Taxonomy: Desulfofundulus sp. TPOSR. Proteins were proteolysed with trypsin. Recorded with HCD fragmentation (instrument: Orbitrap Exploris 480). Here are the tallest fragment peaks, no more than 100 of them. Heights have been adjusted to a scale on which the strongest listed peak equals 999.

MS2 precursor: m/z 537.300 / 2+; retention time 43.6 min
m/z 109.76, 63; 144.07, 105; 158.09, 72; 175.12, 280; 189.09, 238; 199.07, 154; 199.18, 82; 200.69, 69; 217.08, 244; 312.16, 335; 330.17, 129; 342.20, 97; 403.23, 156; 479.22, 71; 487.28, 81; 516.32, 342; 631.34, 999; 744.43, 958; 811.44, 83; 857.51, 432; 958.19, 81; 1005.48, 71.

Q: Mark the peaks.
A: 175.12 = y1 | 403.23 = y3 | 516.32 = y4 | 631.34 = y5 | 744.43 = y6 | 857.51 = y7 | 217.08 = b2 | 330.17 = b3 | 158.09 = y1-NH3 | 199.07 = b2-H2O | 312.16 = b3-H2O | 189.09 = a2 | 342.20 = int LLD

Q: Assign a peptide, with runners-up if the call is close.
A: DTLLDILDR
P(correct): 99%

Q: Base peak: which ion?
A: m/z 631.34 represents y5, namely the last 5 residues (DILDR), charge 1+.

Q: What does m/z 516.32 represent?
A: The signal at m/z 516.32 is annotated y4: the last 4 residues (ILDR), charge 1+.

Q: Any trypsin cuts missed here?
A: Missed sites: 0.

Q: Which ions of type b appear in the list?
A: b2 and b3.